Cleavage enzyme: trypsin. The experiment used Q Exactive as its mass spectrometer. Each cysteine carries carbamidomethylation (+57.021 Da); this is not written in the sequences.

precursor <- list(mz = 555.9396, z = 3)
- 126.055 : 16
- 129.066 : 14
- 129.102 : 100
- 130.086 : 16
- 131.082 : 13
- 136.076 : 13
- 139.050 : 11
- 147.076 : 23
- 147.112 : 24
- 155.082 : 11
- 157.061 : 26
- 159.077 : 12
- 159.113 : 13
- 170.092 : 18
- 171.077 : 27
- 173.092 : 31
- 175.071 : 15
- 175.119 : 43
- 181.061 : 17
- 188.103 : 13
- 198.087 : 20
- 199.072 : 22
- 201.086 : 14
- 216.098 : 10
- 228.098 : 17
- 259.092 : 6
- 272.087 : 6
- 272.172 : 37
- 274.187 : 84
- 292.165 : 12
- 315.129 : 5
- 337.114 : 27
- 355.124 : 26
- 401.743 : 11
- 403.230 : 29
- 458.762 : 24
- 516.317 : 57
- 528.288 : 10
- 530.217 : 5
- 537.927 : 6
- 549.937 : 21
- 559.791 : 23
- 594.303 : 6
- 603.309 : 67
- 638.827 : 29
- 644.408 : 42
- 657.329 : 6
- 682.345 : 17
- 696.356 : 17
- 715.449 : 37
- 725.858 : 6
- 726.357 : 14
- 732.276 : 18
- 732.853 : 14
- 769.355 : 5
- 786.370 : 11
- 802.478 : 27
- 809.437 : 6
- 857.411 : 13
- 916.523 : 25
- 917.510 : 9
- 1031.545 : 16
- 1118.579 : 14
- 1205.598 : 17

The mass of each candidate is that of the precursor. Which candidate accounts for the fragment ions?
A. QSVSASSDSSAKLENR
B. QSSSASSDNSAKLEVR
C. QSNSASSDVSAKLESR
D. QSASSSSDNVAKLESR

B
Matches (b and y ions) = 3 for A, 18 for B, 3 for C and 12 for D.

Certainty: 0.99
Fragment annotation: {"internal-SA-CO": 131.082, "internal-SS-CO": 147.076, "internal-SS-H2O": 157.061, "internal-SA": 159.077, "internal-SS": 175.071, "y1": 175.119, "a2": 188.103, "b2-H2O": 198.087, "b2-NH3": 199.072, "b2": 216.098, "y2": 274.187, "y7++": 401.743, "y3": 403.230, "y8++": 458.762, "y4": 516.317, "b6-H2O": 530.217, "prec-H2O+++": 549.937, "y10++": 559.791, "y11-H2O++": 594.303, "y11++": 603.309, "y12++": 638.827, "y5": 644.408, "y13++": 682.345, "y6": 715.449, "y14++": 725.858, "b8-H2O": 732.276, "y7": 802.478, "y8": 916.523, "y9": 1031.545, "y10": 1118.579}